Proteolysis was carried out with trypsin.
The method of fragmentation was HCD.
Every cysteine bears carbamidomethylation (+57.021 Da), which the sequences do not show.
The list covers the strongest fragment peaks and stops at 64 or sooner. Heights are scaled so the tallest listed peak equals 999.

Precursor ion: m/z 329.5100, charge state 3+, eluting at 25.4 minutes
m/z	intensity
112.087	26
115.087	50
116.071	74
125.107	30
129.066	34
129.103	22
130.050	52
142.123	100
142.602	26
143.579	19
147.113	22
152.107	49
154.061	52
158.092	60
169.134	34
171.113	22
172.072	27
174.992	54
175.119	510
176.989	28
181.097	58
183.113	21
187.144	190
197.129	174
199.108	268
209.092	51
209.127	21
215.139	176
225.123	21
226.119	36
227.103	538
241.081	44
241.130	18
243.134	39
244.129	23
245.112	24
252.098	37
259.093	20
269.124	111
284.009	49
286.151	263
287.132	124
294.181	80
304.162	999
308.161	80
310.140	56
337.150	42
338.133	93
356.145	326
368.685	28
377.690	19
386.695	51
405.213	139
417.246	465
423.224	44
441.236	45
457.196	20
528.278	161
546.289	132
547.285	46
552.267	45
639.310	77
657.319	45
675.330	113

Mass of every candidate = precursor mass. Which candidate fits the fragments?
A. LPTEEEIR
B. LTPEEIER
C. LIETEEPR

B.

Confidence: fairly high
Alternative assignments: LTPEELER [very low]
Interpreted peaks (best match): 304.162 (y2); 227.103 (internal PE); 175.119 (y1); 417.246 (y3); 356.145 (internal PEE); 199.108 (internal TP); 286.151 (y2-H2O); 187.144 (a2); 215.139 (b2); 197.129 (b2-H2O); 528.278 (y4-H2O); 546.289 (y4); 287.132 (y2-NH3); 675.330 (y5); 338.133 (internal PEE-H2O); 294.181 (b3-H2O); 158.092 (y1-NH3); 181.097 (internal TP-H2O); 386.695 (y6 2+); 209.092 (internal PE-H2O); 441.236 (b4); 552.267 (b5-H2O); 657.319 (y5-H2O); 423.224 (b4-H2O); 241.081 (internal EE-H2O); 243.134 (internal EI); 112.087 (Imm-R-NH3); 171.113 (internal TP-CO); 209.127 (y3 2+); 225.123 (internal EI-H2O); 259.093 (internal EE); 457.196 (internal TPEE); 377.690 (y6-H2O 2+); 143.579 (y2-H2O 2+)